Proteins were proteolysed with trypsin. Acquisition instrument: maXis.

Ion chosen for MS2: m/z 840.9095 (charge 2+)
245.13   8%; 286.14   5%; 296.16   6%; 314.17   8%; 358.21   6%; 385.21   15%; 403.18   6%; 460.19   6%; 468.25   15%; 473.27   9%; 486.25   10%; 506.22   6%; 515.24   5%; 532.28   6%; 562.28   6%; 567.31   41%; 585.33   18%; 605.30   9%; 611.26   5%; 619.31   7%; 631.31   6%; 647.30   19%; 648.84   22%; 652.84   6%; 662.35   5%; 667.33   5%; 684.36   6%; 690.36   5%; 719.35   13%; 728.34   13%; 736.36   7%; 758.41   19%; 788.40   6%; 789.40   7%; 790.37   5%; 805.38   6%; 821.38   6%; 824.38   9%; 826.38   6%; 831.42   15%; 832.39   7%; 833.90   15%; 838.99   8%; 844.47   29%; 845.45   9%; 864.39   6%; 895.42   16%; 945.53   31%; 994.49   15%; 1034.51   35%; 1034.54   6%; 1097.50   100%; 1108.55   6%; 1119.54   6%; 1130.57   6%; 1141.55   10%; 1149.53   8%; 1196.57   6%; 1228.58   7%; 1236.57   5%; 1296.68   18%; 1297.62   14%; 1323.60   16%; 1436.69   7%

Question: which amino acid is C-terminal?
Arginine, i.e. R.

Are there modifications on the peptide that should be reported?
Yes (carbamidomethylation on C13).

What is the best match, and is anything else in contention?
#1 LMISSDPFEVQVC[+57.0215]R: 99%

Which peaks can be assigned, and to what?
| m/z | ion |
|---|---|
| 245.13 | b2 |
| 358.21 | b3 |
| 532.28 | b5 |
| 562.28 | y4 |
| 619.31 | a6 |
| 647.30 | b6 |
| 790.37 | y6 |
| 832.39 | parent-NH3^2 |
| 1034.51 | y8 |
| 1119.54 | b10 |
| 1149.53 | y9 |
| 1236.57 | y10 |
| 1323.60 | y11 |
| 1436.69 | y12 |